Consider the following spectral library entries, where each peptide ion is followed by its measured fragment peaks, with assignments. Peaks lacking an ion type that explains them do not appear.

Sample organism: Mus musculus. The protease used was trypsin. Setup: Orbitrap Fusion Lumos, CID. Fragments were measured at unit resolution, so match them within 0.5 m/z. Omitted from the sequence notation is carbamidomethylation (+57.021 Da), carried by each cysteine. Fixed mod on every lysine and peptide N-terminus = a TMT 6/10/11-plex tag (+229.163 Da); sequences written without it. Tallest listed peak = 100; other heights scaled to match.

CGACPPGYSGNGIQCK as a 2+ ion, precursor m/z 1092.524
	1795.0: I = 8 (y15)
	1668.0: I = 3 (y13 isotope)
	1666.9: I = 13 (y13)
	1521.6: I = 2 (b13 isotope)
	1520.8: I = 12 (b13)
	1507.9: I = 18 (y12 isotope)
	1506.9: I = 100 (y12)
	1490.9: I = 2 (y12-NH3 isotope)
	1489.8: I = 9 (y12-NH3)
	1488.8: I = 5 (y12-H2O)
	1409.8: I = 17 (y11)
	1407.6: I = 5 (b12)
	1351.5: I = 3 (b11 isotope)
	1350.6: I = 6 (b11)
	1313.7: I = 2 (y10 isotope)
	1312.7: I = 12 (y10)
	1255.7: I = 4 (y9)
	1179.6: I = 7 (b9)
	1064.6: I = 10 (a8)
	1006.6: I = 3 (y7 isotope)
	1005.6: I = 12 (y7)
	948.5: I = 3 (y6)
	929.5: I = 6 (b7)
	834.5: I = 7 (y5)
	777.4: I = 2 (y4)
	775.4: I = 3 (b5)
	754.0: I = 12 (y12 2+)
	679.3: I = 6 (b4 isotope)
	678.3: I = 39 (b4)
	664.4: I = 8 (y3)
	650.3: I = 20 (a4)
	536.4: I = 6 (y2)
	518.3: I = 13 (b3)
	490.3: I = 6 (a3)
	447.2: I = 6 (b2)
	390.2: I = 4 (b1)
	376.3: I = 3 (y1)
How sure: confident

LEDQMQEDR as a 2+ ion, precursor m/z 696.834
	1219.6: I = 8 (b8 isotope)
	1218.6: I = 56 (b8)
	1103.6: I = 43 (b7)
	1050.4: I = 22 (y8)
	922.5: I = 6 (y7 isotope)
	921.4: I = 18 (y7)
	846.5: I = 13 (b5)
	807.3: I = 9 (y6 isotope)
	806.4: I = 66 (y6)
	715.4: I = 15 (b4)
	688.0: I = 65 (p-H2O 2+)
	678.3: I = 15 (y5)
	587.3: I = 100 (b3)
	472.3: I = 15 (b2)
	343.2: I = 7 (b1)
	290.1: I = 23 (y2)
How sure: confident